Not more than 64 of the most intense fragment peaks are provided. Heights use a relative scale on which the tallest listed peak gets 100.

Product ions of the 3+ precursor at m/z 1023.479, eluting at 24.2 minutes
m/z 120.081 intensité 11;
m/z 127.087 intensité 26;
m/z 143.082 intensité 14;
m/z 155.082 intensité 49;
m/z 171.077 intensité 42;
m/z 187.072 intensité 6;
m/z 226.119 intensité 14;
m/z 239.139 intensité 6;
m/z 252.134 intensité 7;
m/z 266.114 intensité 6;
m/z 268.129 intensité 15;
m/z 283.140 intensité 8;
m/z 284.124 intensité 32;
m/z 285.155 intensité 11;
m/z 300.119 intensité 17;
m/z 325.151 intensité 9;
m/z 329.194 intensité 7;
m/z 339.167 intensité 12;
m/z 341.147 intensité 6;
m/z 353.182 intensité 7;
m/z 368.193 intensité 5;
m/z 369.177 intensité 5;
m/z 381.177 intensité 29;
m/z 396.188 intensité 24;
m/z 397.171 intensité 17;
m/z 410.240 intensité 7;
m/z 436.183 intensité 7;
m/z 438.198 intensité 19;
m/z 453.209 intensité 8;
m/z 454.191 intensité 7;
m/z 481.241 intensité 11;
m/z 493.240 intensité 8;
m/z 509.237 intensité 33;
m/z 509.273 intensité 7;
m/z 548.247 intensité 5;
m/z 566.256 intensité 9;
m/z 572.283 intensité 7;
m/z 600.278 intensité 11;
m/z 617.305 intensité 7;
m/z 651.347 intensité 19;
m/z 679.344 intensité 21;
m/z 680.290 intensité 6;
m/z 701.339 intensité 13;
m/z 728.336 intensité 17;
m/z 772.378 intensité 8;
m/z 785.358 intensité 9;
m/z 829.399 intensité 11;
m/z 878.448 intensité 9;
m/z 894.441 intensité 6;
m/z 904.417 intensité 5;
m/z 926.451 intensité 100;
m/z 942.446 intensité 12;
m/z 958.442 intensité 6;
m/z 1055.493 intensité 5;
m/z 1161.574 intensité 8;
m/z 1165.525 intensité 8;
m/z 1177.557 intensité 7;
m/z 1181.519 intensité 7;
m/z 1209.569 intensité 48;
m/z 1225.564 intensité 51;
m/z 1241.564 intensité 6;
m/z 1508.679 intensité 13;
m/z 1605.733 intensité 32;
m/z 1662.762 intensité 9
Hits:
1. GLP[+15.9949]GPP[+15.9949]GAP[+15.9949]GPQGFQGPP[+15.9949]GEPGEPGASGPMGPR (confidence 20%)
2. GLP[+15.9949]GPP[+15.9949]GAP[+15.9949]GPQGFQGPPGEP[+15.9949]GEPGASGPMGPR (confidence 15%)
Precursor neutral mass: 3067.415 Da
Ion assignments, taking the likeliest candidate: immonium F (120.081); int(PGA) (226.119); int(GEP-H2O) (266.114); int(P[+15.9949]GP) (268.129); int(GPQ) (283.140); int(GEP) (284.124); int(P[+15.9949]GE) (300.119); int(GPP[+15.9949]G) (325.151); y3 (329.194); int(PP[+15.9949]GA) (339.167); int(GEPG) (341.147); int(P[+15.9949]GPP[+15.9949]) (381.177); int(P[+15.9949]GPQ) (396.188); int(PP[+15.9949]GE) (397.171); int(P[+15.9949]GPP[+15.9949]G) (438.198); int(P[+15.9949]GPQG) (453.209); int(P[+15.9949]GEPG) (454.191); int(P[+15.9949]GPP[+15.9949]GA) (509.237); y12-NH3^2+ (548.247); int(P[+15.9949]GPQGF) (600.278); a8 (651.347); b8 (679.344); y7 (701.339); y8 (772.378); y9 (829.399); y10 (926.451); y11 (1055.493); y13 (1209.569); y16 (1508.679); y17 (1605.733); y18 (1662.762)

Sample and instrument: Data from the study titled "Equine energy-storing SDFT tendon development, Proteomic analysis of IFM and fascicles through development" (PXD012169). Organism: Equus caballus. The sample: material: superficial digital flexor tendon fascicles. Digestion enzyme: trypsin. Analysis was carried out on Q Exactive.